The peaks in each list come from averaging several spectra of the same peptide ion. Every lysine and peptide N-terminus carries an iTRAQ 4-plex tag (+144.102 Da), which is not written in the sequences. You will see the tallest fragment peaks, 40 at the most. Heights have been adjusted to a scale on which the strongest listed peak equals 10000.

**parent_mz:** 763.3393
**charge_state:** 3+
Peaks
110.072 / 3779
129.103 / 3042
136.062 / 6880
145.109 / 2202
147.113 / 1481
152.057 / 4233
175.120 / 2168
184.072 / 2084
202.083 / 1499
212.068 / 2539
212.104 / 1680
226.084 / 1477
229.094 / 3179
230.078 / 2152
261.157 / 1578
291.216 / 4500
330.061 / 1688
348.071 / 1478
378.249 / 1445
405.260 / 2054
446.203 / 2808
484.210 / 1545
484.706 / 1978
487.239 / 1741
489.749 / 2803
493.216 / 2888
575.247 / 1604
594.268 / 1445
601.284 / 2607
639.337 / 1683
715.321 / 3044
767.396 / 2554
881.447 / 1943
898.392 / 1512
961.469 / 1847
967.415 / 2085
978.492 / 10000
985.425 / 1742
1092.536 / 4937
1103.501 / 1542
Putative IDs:
- NNNNNS(+79.97)NSINPNQNNHVR (confidence 60%)
- NNNNNSNS(+79.97)INPNQNNHVR (confidence 35%)
Positional isomers that this scan does not fully resolve.
Assignments for the leading candidate:
- 175.120: y1
- 639.337: y5
- 767.396: y6
- 978.492: y8
- 489.749: y8^2
- 1092.536: y9
- 487.239: b3
- 601.284: b4
- 715.321: b5
- 961.469: y8-NH3
- 898.392: b7-H3PO4
- 985.425: b8-H3PO4
- 184.072: int. NS-H2O
- 202.083: int. NS
- 212.104: int. NP
- 229.094: int. NN
- 110.072: imm(H)
- 145.109: whole tag

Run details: This one is from Plasmodium falciparum. Fragmentation | HCD.